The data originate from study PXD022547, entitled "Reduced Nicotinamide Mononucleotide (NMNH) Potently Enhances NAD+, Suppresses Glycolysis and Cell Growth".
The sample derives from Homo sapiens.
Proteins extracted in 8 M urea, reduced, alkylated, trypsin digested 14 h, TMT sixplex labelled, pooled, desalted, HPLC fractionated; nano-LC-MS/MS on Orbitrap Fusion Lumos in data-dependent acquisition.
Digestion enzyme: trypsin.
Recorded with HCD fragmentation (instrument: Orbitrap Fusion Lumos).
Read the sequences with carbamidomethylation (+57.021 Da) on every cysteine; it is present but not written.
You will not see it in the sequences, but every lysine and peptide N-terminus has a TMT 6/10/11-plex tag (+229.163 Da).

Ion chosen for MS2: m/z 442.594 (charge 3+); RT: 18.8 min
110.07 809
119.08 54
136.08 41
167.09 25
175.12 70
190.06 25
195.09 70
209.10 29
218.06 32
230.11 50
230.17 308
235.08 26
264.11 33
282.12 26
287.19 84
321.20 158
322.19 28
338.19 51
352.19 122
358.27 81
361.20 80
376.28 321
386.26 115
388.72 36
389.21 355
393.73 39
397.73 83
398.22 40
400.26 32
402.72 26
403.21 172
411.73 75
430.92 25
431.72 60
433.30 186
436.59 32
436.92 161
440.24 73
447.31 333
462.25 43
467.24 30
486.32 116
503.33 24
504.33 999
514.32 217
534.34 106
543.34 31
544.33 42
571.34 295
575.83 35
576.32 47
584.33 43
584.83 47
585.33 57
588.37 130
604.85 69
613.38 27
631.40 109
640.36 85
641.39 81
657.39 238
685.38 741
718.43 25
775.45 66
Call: GVGAGNHGAK, 99%
Monoisotopic mass: 1324.7617 Da
Matched intensity: 71%
Backbone bonds with an ion: 8 of 9
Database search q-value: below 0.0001
From protein: B-cell CLL/lymphoma 9-like protein (BCL9L, Q86UU0)
Position in protein: 74-83
Neutral mass: 1324.760 Da
Order taken from the database: G3-A4
Peak labels:
m/z 110.07: imm(H)
m/z 167.09: internal-HG-CO
m/z 195.09: internal-HG
m/z 230.17: tag ion
m/z 287.19: b1
m/z 321.20: y4++
m/z 358.27: a2
m/z 376.28: y1
m/z 386.26: b2
m/z 398.22: y6-NH3++
m/z 402.72: b7-H2O++
m/z 403.21: b7-NH3++
m/z 411.73: b7++
m/z 431.72: b8-NH3++
m/z 436.59: p-H2O+++
m/z 436.92: p-NH3+++
m/z 440.24: b8++
m/z 447.31: y2
m/z 462.25: y8-NH3++
m/z 467.24: b9-NH3++
m/z 486.32: y3-H2O
m/z 504.33: y3
m/z 514.32: b4
m/z 543.34: a5
m/z 571.34: b5
m/z 641.39: y4
m/z 657.39: a6
m/z 685.38: b6